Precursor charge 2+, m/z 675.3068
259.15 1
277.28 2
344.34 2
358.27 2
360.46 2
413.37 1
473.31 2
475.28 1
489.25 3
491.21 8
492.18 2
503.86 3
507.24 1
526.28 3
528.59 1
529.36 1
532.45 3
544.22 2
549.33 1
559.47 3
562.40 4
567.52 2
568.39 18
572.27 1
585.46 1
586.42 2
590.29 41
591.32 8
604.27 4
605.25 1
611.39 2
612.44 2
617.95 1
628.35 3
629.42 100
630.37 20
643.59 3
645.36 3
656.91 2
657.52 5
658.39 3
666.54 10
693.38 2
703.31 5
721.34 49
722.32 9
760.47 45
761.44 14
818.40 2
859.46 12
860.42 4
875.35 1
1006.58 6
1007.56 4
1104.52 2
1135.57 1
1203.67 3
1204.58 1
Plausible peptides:
1. DVEM(+15.99)VMPGDNVK | 0.99
Modified residues: oxidation on M4
Molecular formula: C55H92N14O21S2
Monoisotopic mass: 1348.6003 Da
Bond coverage: 8 of 11
Precursor neutral mass: 1348.599 Da
Stretches of unproven order: D1-V2, G8-N10
Peak annotations: y6+ 629.42, b6+ 721.34, y7+ 760.47, b5+ 590.29, y6+ isotope 630.37, y10++ 568.39, y7+ isotope 761.44, y8+ 859.46, prec-H2O++ 666.54, b6+ isotope 722.32, b4+ 491.21, b5+ isotope 591.32, y9+ 1006.58, b6-H2O+ 703.31, y8+ isotope 860.42, y9+ isotope 1007.56, a5+ 562.40, b11+ 1203.67, y5+ 532.45, y10-H2O++ 559.47, y9++ 503.86, b10+ 1104.52, a6+ 693.38, b7+ 818.40, y6-H2O+ 611.39, b4+ isotope 492.18, b11+ isotope 1204.58

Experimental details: The study's record names Bathymodiolus thermophilus and Bathymodiolus azoricus. Conditions of this sample: material: gill tissue. Peptides were generated by digestion with trypsin. Expect fragment mass errors of up to 0.5 m/z.